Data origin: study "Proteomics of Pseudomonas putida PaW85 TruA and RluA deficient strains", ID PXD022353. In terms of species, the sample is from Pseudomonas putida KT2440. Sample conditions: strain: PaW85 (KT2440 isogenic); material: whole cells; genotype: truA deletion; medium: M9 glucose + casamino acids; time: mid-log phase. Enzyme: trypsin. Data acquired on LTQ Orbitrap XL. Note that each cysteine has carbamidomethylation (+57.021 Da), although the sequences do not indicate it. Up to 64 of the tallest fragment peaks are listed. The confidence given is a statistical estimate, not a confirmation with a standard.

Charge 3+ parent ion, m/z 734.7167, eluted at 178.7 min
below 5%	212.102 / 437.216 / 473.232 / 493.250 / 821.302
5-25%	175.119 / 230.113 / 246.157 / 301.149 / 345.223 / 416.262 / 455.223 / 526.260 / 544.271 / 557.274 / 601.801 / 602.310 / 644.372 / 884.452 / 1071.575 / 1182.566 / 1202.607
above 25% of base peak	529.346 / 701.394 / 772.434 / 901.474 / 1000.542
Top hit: AGATTAAGSTITQAVEAGDLAVAR (almost certain)
Monoisotopic mass: 2201.1288 Da; Mass error: -0.2 ppm; Share of listed intensity explained: 92%; Cleavages seen: 14 of 23; Protein: Bifunctional protein GlmU (glmU, Q88BX6); Organism: Pseudomonas putida; Order not shown by the fragments: A1-T4, T5-A6, G8-Q13
Marked peaks:
- 175.119: y1
- 212.102: internal-TQ-H2O
- 230.113: internal-TQ
- 246.157: y2
- 301.149: b4
- 345.223: y3
- 416.262: y4
- 455.223: b6-H2O
- 473.232: b6
- 526.260: b7-H2O
- 529.346: y5
- 544.271: b7
- 644.372: y6
- 701.394: y7
- 772.434: y8
- 884.452: b11-H2O
- 901.474: y9
- 1000.542: y10
- 1071.575: y11
- 1202.607: b14